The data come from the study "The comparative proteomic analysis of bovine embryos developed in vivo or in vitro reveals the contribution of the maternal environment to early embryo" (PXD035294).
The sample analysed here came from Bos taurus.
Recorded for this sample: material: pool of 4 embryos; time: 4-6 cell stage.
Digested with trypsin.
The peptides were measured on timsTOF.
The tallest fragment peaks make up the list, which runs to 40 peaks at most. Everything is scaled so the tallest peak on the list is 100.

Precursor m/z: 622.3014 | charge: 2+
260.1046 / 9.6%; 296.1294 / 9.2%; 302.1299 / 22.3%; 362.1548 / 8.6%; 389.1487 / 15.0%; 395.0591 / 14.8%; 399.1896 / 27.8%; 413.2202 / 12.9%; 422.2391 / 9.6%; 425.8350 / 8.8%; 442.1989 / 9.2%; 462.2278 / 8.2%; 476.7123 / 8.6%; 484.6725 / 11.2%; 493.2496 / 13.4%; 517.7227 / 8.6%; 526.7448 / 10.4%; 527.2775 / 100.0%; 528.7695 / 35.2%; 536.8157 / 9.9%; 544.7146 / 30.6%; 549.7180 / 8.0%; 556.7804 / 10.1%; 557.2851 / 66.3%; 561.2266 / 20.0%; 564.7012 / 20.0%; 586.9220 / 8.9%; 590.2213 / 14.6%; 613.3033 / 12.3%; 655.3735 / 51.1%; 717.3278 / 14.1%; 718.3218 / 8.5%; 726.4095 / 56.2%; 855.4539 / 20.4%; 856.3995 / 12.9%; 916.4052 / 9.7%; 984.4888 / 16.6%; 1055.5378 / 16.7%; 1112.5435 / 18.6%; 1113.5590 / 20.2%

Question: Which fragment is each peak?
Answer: 527.2775 y5; 726.4095 y7; 655.3735 y6; 855.4539 y8; 1112.5435 y11; 1055.5378 y10; 984.4888 y9; 389.1487 b4; 717.3278 b7; 613.3033 parent-H2O++; 556.7804 y11++; 260.1046 b3

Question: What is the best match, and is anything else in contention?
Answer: MGAEEAKPPEGK
Reliability: secure, 99%

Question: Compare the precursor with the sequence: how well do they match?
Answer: The deviation from the calculated m/z of 622.3030 is -2.6 ppm.

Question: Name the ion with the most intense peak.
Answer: Peak at m/z 527.2775, assigned y5: the last 5 residues (PPEGK), charge 1+.

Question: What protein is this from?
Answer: Chromogranin-A (CHGA, P05059), residues 278 to 289.